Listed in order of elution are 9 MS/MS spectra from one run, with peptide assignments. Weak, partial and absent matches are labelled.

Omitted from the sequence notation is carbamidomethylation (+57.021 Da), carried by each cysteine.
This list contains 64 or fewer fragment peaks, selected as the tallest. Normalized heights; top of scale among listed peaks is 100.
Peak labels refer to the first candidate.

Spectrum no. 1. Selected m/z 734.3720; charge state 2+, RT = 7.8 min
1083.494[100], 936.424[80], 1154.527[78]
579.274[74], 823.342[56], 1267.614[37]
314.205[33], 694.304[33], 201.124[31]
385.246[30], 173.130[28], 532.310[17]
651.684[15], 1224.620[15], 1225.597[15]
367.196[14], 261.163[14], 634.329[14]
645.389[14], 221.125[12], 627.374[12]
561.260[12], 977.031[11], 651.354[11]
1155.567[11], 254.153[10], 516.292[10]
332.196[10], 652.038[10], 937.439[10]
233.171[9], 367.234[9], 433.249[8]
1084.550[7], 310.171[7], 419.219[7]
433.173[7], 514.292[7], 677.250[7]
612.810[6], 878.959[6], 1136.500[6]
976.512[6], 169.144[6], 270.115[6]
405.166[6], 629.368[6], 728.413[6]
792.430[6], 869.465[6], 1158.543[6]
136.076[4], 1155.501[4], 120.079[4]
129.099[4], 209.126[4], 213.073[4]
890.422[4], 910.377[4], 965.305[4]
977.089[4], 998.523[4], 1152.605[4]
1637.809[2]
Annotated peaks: 310.171 = y2 +YK | 367.196 = y3 +G | 579.274 = y5 +PD | 694.304 = y6 +D | 823.342 = y7 +E | 936.424 = y8 +I | 1083.494 = y9 +F | 1154.527 = y10 +A | 1267.614 = y11 +I | 201.124 = b2 +TV | 314.205 = b3 +I | 385.246 = b4 +A | 532.310 = b5 +F | 645.389 = b6 +I | 561.260 = y5-H2O | 367.234 = b4-H2O | 514.292 = b5-H2O | 627.374 = b6-H2O | 173.130 = a2 | 332.196 = int. IAF | 433.173 = int. PDGY | 120.079 = immonium F | 136.076 = immonium Y
Peptide matches:
  TVIAFIEDPDGYK (99%)

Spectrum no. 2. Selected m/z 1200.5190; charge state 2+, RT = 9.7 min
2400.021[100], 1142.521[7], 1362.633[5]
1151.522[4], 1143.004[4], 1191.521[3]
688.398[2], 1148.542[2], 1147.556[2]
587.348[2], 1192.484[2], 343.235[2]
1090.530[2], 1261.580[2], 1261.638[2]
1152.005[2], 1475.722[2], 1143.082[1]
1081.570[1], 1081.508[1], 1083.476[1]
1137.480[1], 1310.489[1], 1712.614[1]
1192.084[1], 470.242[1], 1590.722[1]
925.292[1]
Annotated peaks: 343.235 = y3 +PVK | 587.348 = y5 +PF | 688.398 = y6 +T | 1090.530 = y10 | 1147.556 = y11 +G | 1261.580 = y12 +N | 1362.633 = y13 +T | 1475.722 = y14 +L | 1083.476 = y20(2+) | 925.292 = b8 | 1310.489 = b12 | 1712.614 = b16 | 1151.522 = p-H3PO4(2+) | 1191.521 = p-H2O(2+) | 2400.021 = p
Peptide matches:
  FSSS(+79.97)SSFDLTNGGSEETPFPVK (20%)
  FSSSSS(+79.97)FDLTNGGSEETPFPVK (20%)
  FSSSS(+79.97)SFDLTNGGSEETPFPVK (20%)
  FSS(+79.97)SSSFDLTNGGSEETPFPVK (15%)
  anything else (25%)
Too few site-determining ions to place the modification firmly.

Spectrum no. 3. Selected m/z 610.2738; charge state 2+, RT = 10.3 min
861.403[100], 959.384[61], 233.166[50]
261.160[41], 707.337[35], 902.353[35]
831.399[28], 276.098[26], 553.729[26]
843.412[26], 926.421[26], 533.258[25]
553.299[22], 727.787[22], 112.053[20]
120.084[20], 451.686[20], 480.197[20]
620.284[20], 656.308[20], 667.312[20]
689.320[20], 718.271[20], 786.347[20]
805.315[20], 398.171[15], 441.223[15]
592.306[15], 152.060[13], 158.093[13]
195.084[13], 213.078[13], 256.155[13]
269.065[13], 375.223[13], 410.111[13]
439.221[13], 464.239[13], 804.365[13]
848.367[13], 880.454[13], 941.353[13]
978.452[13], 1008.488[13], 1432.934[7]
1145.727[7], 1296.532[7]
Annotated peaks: 464.239 = y4 | 718.271 = y6 +SS(+79.97) | 805.315 = y7 +S | 902.353 = y8 +P | 451.686 = y8(2+) | 959.384 = y9 +G | 480.197 = y9(2+) | 553.729 = y10(2+) +F | 261.160 = b2 +IF | 158.093 = y1-NH3 | 533.258 = y5-H3PO4 | 707.337 = y7-H3PO4 | 861.403 = y9-H3PO4 | 1008.488 = y10-H3PO4 | 233.166 = a2
Peptide matches:
  IFGPSSS(+79.97)TTSR (45%)
  IFGPSSSTTS(+79.97)R (20%)
  IFGPSSSTT(+79.97)SR (10%)
  IFGPSSST(+79.97)TSR (10%)
Too few site-determining ions to place the modification firmly.

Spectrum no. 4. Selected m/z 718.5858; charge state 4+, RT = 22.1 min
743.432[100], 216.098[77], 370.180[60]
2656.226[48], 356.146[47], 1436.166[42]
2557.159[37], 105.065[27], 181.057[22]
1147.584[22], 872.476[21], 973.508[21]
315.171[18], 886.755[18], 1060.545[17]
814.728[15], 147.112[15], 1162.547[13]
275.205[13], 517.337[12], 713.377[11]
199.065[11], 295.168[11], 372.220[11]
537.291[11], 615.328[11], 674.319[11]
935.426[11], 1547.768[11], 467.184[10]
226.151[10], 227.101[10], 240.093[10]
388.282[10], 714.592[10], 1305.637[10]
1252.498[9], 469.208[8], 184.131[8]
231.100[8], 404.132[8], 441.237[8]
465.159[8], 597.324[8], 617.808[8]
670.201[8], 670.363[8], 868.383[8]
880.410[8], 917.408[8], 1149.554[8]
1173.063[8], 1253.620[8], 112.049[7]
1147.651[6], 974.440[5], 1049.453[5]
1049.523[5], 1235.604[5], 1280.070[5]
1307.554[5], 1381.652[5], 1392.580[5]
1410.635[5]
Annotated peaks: 147.112 = y1 +K | 275.205 = y2 +K | 517.337 = y4 +EL | 743.432 = y6 +PE | 372.220 = y6(2+) | 872.476 = y7 +E | 973.508 = y8 +T | 1060.545 = y9 +S | 1147.584 = y10 +S | 1305.637 = y12 +SA | 1547.768 = y14 +LE | 1149.554 = y20(2+) | 814.728 = y22(3+) +GS | 2557.159 = y23 +D | 2656.226 = y24 +V | 216.098 = b2 +SQ | 315.171 = b3 +V | 469.208 = b5-H2O | 1436.166 = p(2+) | 227.101 = int. EP | 356.146 = int. EPE | 597.324 = int. PEELK
Peptide matches:
  SQVDGSTEQS(+79.97)PKLESASSTEPEELKK (80%)
  SQVDGS(+79.97)TEQSPKLESASSTEPEELKK (10%)
  SQVDGST(+79.97)EQSPKLESASSTEPEELKK (10%)
Too few site-determining ions to place the modification firmly.

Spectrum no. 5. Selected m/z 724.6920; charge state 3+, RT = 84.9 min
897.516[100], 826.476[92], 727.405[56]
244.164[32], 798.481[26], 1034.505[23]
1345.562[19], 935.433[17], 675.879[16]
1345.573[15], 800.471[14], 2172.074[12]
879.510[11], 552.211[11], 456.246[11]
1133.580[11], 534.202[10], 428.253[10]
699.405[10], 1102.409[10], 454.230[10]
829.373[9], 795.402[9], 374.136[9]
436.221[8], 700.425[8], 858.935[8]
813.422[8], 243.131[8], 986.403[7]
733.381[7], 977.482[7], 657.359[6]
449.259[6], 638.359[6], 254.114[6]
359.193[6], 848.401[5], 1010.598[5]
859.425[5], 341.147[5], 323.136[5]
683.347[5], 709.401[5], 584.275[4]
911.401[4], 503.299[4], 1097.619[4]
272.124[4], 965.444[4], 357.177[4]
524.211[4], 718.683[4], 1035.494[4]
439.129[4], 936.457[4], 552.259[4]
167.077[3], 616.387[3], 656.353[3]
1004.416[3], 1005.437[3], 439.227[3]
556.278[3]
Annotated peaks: 733.381 = y7 | 848.401 = y8 +D | 935.433 = y9 +S | 1034.505 = y10 +V | 1133.580 = y11 +V | 858.935 = y16(2+) | 243.131 = b2 +IE | 357.177 = b3 +N | 456.246 = b4 +V | 829.373 = b7 +PEM(+15.99) | 428.253 = y4-H2O | 439.227 = b4-NH3 | 718.683 = p-H2O(3+) | 2172.074 = p
Peptide matches:
  IENVPEM(+15.99)PLVVSDSAEAVEK (90%)

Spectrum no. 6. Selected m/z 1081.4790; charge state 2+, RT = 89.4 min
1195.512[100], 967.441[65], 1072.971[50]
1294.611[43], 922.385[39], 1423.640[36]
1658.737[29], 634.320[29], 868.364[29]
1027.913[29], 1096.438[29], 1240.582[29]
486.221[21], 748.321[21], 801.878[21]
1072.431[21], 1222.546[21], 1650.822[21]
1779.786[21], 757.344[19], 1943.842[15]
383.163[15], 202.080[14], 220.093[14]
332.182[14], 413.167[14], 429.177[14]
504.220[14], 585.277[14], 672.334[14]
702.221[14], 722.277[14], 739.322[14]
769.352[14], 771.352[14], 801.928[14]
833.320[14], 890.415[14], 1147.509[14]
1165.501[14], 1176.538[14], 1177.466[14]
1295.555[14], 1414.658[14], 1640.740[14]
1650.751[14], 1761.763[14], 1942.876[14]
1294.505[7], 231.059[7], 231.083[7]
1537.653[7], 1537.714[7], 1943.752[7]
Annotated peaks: 220.093 = y2 +NS | 383.163 = y3 +Y | 739.322 = y6 +NLE | 868.364 = y7 +E | 967.441 = y8 +V | 1240.582 = y11 +SSV | 1414.658 = y13 +SS | 1658.737 = y15 +PM(+15.99) | 504.220 = b5 | 748.321 = b7 +PM(+15.99) | 922.385 = b9 +SS | 1096.438 = b11 +SS | 1195.512 = b12 +V | 1423.640 = b14 +VE | 1537.653 = b15 +N | 1650.751 = b16 +L | 1779.786 = b17 +E | 1942.876 = b18 +Y | 202.080 = y2-H2O | 1222.546 = y11-H2O | 1640.740 = y15-H2O | 486.221 = b5-H2O | 771.352 = b8-CH4SO | 1761.763 = b17-H2O | 1072.971 = p-NH3(2+)
Peptide matches:
  VETSSPM(+15.99)SSSSVVENLEYNS (99%)

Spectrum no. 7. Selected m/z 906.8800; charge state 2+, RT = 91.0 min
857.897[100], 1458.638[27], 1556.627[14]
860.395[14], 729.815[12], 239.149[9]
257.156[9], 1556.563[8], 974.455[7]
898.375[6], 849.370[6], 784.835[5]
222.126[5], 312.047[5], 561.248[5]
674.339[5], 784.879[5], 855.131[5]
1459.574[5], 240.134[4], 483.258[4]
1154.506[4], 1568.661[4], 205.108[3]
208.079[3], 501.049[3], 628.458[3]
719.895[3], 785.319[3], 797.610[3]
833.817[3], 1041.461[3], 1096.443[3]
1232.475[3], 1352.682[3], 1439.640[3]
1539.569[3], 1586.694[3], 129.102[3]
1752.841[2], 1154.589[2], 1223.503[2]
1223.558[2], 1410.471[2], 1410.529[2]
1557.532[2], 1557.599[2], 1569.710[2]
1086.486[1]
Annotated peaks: 1459.574 = y12 | 1556.627 = y13 +P | 257.156 = b2 +KQ | 483.258 = b4 +PE | 1041.461 = b9 | 833.817 = b14(2+) | 129.102 = y1-H2O | 561.248 = y5-H3PO4 | 674.339 = y6-H3PO4 | 860.395 = y8-H3PO4 | 974.455 = y9-H3PO4 | 1458.638 = y13-H3PO4 | 1539.569 = y13-NH3 | 729.815 = y13-H3PO4(2+) | 1586.694 = y14-H3PO4 | 239.149 = b2-H2O | 240.134 = b2-NH3 | 1223.558 = b11-H3PO4 | 1439.640 = b13-H3PO4 | 1568.661 = b14-H3PO4 | 784.835 = b14-H3PO4(2+) | 857.897 = p-H3PO4(2+) | 898.375 = p-NH3(2+)
Peptide matches:
  KQPEEENGELS(+79.97)ESEK (55%)
  KQPEEENGELSES(+79.97)EK (45%)
Too few site-determining ions to place the modification firmly.

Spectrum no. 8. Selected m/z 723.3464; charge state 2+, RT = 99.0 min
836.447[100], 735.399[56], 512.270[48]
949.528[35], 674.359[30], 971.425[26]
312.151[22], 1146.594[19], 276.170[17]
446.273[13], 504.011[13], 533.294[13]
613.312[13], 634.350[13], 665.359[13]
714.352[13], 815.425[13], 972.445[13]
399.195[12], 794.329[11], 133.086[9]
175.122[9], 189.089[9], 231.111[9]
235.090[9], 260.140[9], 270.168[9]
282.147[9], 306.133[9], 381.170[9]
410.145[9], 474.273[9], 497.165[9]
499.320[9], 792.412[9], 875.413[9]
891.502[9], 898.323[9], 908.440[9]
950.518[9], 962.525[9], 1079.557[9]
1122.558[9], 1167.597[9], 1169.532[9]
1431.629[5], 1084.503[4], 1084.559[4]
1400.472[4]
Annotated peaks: 175.122 = y1 +R | 276.170 = y2 +T | 446.273 = y4 +GL | 533.294 = y5 +S | 634.350 = y6 +T | 735.399 = y7 +T | 836.447 = y8 +T | 949.528 = y9 +L | 497.165 = b4 | 399.195 = b4-H3PO4 | 512.270 = b5-H3PO4 | 613.312 = b6-H3PO4 | 794.329 = b7-H2O | 815.425 = b8-H3PO4 | 674.359 = p-H3PO4(2+) | 714.352 = p-H2O(2+) | 189.089 = int. TS
Peptide matches:
  S(+79.97)LSELTTTSGLTR (65%)
  SLS(+79.97)ELTTTSGLTR (35%)
Too few site-determining ions to place the modification firmly.

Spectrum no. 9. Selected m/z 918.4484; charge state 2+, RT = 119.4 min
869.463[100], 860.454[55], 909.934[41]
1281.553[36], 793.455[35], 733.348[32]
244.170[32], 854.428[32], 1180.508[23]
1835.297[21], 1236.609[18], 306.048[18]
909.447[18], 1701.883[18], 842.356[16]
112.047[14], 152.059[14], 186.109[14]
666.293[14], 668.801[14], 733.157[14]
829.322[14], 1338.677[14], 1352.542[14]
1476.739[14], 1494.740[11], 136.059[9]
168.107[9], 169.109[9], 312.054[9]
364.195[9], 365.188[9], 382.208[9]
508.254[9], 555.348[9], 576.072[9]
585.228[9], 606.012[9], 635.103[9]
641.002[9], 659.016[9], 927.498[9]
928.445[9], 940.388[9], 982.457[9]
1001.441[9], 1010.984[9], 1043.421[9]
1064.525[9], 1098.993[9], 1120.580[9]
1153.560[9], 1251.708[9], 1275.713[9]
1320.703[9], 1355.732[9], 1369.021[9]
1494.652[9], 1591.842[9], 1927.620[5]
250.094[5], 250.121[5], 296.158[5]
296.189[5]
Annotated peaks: 244.170 = y2 +PK | 585.228 = y5 +SSS(+79.97) | 842.356 = y8 +GSL | 1043.421 = y10 +NS | 1180.508 = y11 +H | 1281.553 = y12 +T | 733.348 = y14(2+) +IA | 555.348 = b5 | 793.455 = b7 +TH | 1338.677 = b13 | 1120.580 = b11-H2O | 1320.703 = b13-H2O | 1494.740 = b15-H3PO4 | 869.463 = p-H3PO4(2+) | 909.447 = p-H2O(2+) | 909.934 = p-NH3(2+)
Peptide matches:
  KLEIATHNSGSLSSS(+79.97)PK (70%)
  KLEIATHNSGSLSS(+79.97)SPK (15%)
  KLEIATHNSGSLS(+79.97)SSPK (15%)
Too few site-determining ions to place the modification firmly.

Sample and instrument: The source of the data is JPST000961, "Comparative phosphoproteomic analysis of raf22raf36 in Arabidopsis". The sample was taken from Arabidopsis thaliana. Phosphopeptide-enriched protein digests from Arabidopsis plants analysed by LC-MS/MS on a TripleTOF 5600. Digested with trypsin. Analysis was carried out on TripleTOF 5600.